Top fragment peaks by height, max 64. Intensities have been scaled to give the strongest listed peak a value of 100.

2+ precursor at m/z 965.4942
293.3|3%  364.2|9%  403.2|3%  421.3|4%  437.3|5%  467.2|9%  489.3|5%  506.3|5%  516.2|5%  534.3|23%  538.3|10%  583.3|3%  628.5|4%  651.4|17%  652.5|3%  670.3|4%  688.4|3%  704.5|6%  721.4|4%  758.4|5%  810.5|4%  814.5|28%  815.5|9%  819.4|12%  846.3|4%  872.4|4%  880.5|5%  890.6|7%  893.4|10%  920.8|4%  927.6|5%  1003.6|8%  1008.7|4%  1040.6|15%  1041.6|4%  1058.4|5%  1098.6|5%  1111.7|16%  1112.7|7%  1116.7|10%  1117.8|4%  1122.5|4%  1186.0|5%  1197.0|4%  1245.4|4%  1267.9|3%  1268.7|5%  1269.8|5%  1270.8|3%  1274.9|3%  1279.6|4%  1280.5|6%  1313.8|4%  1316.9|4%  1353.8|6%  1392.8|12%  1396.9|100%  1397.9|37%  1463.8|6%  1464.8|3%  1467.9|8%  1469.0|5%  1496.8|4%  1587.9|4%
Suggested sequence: GIYEAPGMALLYIAYER
Confidence: confident, 99%
Alternative assignments: none
Formula: C90H136N20O25S
Calculated mass: 1928.9706 Da
Share of listed intensity explained: 73%
Cleavages seen: 11 of 16
Neutral mass: 1928.974 Da
Identified fragments: y3 467.2; a5 506.3; b5-H2O 516.2; b5 534.3; y4 538.3; y5 651.4; y5 isotope 652.5; b7-H2O 670.3; b7 688.4; y6 814.5; y6 isotope 815.5; b8 819.4; b9-H2O 872.4; y15^2 880.5; b9 890.6; y7 927.6; b10 1003.6; y8 1040.6; y8 isotope 1041.6; b11-H2O 1098.6; y9 1111.7; y9 isotope 1112.7; b11 1116.7; b11 isotope 1117.8; b12 1279.6; b13 1392.8; y12 1396.9; y12 isotope 1397.9; b14 1463.8; b14 isotope 1464.8; y13 1467.9; y13 isotope 1469.0

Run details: The sample derives from Cutibacterium granulosum DSM 20700. Proteins were subjected to digestion with trypsin. The spectra come from Orbitrap Fusion Lumos, and fragmentation was by CID. Expect fragment mass errors of up to 0.5 m/z.